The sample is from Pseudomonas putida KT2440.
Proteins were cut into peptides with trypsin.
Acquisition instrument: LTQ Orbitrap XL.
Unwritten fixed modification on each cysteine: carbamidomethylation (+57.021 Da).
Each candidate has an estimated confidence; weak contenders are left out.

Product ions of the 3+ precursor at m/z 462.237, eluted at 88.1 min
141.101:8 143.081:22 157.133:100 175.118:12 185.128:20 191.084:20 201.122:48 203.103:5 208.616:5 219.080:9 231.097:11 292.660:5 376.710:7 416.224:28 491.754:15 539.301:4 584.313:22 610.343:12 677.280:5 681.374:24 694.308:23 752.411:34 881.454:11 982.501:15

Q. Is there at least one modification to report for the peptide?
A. No, there is none to report.

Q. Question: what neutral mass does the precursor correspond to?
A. Neutral mass = 3 × (m/z − 1.00728) = 1383.689 Da.

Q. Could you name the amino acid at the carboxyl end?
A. Arginine (R).

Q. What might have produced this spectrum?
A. AISMTEAAANHIR
Est. probability: 99%
Competing matches: none found

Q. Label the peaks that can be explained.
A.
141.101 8 ?
143.081 22 int(AA)
157.133 100 a2
175.118 12 y1
185.128 20 b2
191.084 20 int(SM-CO)
201.122 48 int(IS)
203.103 5 int(TE-CO)
208.616 5 ?
219.080 9 int(SM)
231.097 11 int(TE)
292.660 5 ?
376.710 7 y7^2+
416.224 28 ?
491.754 15 y9^2+
539.301 4 y4
584.313 22 ?
610.343 12 y5
677.280 5 ?
681.374 24 y6
694.308 23 ?
752.411 34 y7
881.454 11 y8
982.501 15 y9